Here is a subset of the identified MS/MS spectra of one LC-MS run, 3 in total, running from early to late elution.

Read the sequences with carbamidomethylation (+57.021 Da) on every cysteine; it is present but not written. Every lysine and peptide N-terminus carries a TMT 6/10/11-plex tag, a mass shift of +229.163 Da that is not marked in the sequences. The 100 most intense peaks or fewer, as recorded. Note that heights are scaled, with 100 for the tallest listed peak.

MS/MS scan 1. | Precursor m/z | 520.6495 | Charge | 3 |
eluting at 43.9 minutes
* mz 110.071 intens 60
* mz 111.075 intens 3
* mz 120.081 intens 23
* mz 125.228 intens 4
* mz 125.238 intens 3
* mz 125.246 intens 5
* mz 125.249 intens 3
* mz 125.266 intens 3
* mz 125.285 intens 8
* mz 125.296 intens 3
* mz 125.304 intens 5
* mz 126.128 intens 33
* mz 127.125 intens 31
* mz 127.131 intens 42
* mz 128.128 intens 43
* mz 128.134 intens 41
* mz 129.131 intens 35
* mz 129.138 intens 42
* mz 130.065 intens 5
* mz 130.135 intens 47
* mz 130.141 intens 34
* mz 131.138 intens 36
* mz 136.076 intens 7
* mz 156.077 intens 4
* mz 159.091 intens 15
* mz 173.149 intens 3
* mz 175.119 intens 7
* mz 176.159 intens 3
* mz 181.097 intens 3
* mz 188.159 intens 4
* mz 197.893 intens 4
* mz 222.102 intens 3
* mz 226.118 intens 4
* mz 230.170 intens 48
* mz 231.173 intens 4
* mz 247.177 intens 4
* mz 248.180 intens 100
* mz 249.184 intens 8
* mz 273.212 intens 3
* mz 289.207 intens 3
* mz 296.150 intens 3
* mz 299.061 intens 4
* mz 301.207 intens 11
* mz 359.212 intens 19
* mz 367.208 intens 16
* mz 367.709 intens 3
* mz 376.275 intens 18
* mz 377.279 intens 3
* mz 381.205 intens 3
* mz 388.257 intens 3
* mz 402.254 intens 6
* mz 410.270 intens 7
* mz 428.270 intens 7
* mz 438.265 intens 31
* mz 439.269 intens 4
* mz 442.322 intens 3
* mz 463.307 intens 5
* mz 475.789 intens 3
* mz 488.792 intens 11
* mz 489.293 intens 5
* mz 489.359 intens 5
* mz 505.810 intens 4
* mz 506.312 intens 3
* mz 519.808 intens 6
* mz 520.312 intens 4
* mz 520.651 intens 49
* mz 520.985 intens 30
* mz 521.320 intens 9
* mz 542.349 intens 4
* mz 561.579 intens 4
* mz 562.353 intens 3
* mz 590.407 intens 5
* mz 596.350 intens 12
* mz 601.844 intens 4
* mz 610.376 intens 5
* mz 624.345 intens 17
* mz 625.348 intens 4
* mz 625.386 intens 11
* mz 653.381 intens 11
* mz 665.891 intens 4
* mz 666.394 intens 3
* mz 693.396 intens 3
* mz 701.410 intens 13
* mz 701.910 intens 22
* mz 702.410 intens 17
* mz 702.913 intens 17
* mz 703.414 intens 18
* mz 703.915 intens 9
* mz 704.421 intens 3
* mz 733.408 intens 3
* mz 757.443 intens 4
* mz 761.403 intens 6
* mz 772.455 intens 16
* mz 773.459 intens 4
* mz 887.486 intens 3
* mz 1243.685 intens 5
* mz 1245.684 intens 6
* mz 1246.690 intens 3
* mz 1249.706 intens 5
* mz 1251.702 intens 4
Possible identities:
1. SKEFFSK, probable, 90%
PTMs: only the fixed ones | Chemical formula: C65[13C]12H121N12[15N]3O18 | Protein's organism: Gadus morhua
Annotation: 376.275 [y1], 463.307 [y2], 610.376 [y3], 757.443 [y4], 402.254 [b3(2+)], 475.789 [b4(2+)], 289.207 [a1], 520.651 [prec(3+)], 120.081 [immonium F], 230.170 [cleaved tag], 126.128 [reporter ion], 127.125 [reporter ion], 127.131 [reporter ion], 128.128 [reporter ion], 128.134 [reporter ion], 129.131 [reporter ion], 129.138 [reporter ion], 130.135 [reporter ion], 130.141 [reporter ion], 131.138 [reporter ion], 231.173 [cleaved tag 13C], 377.279 [y1 13C], 520.985 [prec(3+) 13C], 521.320 [prec(3+) 13C2]

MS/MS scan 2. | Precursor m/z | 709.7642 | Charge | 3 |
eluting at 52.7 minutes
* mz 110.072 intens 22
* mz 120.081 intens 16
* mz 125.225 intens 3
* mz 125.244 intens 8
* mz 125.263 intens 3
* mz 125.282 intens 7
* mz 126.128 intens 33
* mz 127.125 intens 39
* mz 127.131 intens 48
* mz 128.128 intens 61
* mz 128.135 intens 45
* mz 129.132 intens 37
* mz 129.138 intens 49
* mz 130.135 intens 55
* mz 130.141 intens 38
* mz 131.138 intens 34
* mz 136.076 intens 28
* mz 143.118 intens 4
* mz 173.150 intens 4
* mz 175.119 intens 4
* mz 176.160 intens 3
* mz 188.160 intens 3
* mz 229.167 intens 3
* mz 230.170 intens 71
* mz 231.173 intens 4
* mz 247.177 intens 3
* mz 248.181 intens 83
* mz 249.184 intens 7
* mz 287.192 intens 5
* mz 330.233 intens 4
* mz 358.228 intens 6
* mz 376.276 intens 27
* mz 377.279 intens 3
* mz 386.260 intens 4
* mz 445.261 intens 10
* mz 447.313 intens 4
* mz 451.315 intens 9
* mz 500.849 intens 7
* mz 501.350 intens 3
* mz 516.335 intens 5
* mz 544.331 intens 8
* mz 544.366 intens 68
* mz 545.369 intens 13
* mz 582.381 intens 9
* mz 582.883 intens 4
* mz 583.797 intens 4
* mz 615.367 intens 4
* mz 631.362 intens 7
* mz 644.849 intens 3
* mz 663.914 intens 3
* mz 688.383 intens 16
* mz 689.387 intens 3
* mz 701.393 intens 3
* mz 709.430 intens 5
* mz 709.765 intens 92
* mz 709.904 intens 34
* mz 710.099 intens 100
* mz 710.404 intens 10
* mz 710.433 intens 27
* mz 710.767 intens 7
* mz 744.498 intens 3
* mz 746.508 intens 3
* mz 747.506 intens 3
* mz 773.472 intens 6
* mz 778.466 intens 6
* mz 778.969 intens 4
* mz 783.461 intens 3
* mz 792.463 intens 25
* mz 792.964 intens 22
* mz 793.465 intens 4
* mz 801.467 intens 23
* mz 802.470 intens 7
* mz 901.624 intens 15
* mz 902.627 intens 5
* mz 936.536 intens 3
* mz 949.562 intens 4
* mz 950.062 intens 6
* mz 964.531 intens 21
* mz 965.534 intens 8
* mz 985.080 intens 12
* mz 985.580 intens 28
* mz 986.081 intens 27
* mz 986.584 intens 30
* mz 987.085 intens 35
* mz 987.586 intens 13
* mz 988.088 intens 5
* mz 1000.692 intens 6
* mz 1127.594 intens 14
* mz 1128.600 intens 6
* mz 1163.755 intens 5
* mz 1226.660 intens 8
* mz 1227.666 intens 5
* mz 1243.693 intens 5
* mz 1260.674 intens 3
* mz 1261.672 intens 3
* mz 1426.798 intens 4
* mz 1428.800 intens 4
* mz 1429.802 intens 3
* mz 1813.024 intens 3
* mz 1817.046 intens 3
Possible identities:
1. GASVSGLYYVKPAK, secure, 99%
PTMs: only the fixed ones | Chemical formula: C91[13C]12H166N19[15N]3O25
Annotation: 376.276 [y1], 447.313 [y2], 544.366 [y3], 901.624 [y4], 451.315 [y4(2+)], 1000.692 [y5], 500.849 [y5(2+)], 1163.755 [y6], 582.381 [y6(2+)], 663.914 [y7(2+)], 287.192 [b1], 358.228 [b2], 445.261 [b3], 544.331 [b4], 631.362 [b5], 688.383 [b6], 801.467 [b7], 964.531 [b8], 1127.594 [b9], 1226.660 [b10], 792.463 [b11(2+)], 783.461 [b7-H2O], 330.233 [a2], 516.335 [a4], 773.472 [a7], 936.536 [a8], 709.765 [prec(3+)], 136.076 [immonium Y], 230.170 [cleaved tag], 126.128 [reporter ion], 127.125 [reporter ion], 127.131 [reporter ion], 128.128 [reporter ion], 128.135 [reporter ion], 129.132 [reporter ion], 129.138 [reporter ion], 130.135 [reporter ion], 130.141 [reporter ion], 131.138 [reporter ion], 231.173 [cleaved tag 13C], 377.279 [y1 13C], 501.350 [y5(2+) 13C], 545.369 [y3 13C], 582.883 [y6(2+) 13C], 689.387 [b6 13C], 710.099 [prec(3+) 13C], 710.433 [prec(3+) 13C2], 710.767 [prec(3+) 13C3], 792.964 [b11(2+) 13C], 793.465 [b11(2+) 13C2], 802.470 [b7 13C], 902.627 [y4 13C], 965.534 [b8 13C], 1128.600 [b9 13C], 1227.666 [b10 13C]

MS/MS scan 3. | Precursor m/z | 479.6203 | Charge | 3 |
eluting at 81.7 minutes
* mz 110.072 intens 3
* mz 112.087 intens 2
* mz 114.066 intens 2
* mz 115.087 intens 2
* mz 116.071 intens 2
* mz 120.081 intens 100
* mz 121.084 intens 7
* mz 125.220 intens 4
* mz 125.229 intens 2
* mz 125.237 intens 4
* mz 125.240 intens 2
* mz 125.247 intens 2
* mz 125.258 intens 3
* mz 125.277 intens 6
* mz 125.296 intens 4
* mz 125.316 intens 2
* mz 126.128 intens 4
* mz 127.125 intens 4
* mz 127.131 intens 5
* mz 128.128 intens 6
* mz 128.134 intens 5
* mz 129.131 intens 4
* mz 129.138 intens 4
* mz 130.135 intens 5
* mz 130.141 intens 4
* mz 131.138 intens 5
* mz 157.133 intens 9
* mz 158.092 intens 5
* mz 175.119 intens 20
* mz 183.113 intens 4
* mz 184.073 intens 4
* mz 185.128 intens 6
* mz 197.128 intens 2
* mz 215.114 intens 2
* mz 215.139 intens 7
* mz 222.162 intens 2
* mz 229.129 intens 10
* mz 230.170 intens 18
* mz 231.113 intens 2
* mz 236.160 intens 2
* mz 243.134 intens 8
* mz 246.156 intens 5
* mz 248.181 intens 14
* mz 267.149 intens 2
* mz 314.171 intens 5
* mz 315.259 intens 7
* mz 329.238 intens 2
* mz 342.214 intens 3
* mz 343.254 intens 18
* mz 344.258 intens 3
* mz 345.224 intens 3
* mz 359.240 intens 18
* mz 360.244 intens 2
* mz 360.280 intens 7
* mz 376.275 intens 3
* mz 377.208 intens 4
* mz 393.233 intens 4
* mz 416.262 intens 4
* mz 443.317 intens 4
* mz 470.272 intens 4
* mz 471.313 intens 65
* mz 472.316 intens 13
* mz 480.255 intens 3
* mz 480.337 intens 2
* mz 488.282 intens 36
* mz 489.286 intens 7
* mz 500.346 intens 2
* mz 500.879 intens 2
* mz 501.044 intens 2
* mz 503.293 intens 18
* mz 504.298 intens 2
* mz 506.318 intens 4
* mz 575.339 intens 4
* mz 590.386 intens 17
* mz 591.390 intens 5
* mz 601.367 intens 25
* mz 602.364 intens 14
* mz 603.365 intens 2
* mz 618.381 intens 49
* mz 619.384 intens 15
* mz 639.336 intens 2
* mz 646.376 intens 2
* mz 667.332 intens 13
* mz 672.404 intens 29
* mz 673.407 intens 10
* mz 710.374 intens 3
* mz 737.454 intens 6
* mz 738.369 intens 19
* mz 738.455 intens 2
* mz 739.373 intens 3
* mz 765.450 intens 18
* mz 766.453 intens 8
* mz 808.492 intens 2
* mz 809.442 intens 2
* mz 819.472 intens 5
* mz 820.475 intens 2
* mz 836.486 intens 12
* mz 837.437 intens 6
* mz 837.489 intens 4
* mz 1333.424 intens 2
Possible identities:
1. IQFFAIEIAR, secure, 99%
PTMs: only the fixed ones | Chemical formula: C66[13C]4H110N15[15N]O16 | Protein's organism: Gadus morhua
Annotation: 175.119 [y1], 246.156 [y2], 359.240 [y3], 488.282 [y4], 601.367 [y5], 672.404 [y6], 819.472 [y7], 343.254 [b1], 471.313 [b2], 618.381 [b3], 765.450 [b4], 836.486 [b5], 158.092 [y1-NH3], 229.129 [y2-NH3], 342.214 [y3-NH3], 470.272 [y4-H2O], 315.259 [a1], 443.317 [a2], 590.386 [a3], 737.454 [a4], 808.492 [a5], 157.133 [internal-AI-CO], 185.128 [internal-AI], 215.139 [internal-IE-CO], 243.134 [internal-IE], 314.171 [internal-AIE], 112.087 [immonium R-NH3], 120.081 [immonium F], 230.170 [cleaved tag], 126.128 [reporter ion], 127.125 [reporter ion], 127.131 [reporter ion], 128.128 [reporter ion], 128.134 [reporter ion], 129.131 [reporter ion], 129.138 [reporter ion], 130.135 [reporter ion], 130.141 [reporter ion], 131.138 [reporter ion], 121.084 [immonium F 13C], 344.258 [b1 13C], 360.244 [y3 13C], 472.316 [b2 13C], 489.286 [y4 13C], 591.390 [a3 13C], 619.384 [b3 13C], 673.407 [y6 13C], 738.455 [a4 13C], 766.453 [b4 13C], 820.475 [y7 13C], 837.489 [b5 13C]

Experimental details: The sample is from Gadus morhua. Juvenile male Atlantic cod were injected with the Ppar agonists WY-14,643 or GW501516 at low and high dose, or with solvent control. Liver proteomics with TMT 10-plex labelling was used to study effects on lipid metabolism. Conditions of this sample: material: liver. The enzyme used for digestion was trypsin. Instrument: Q Exactive, HCD.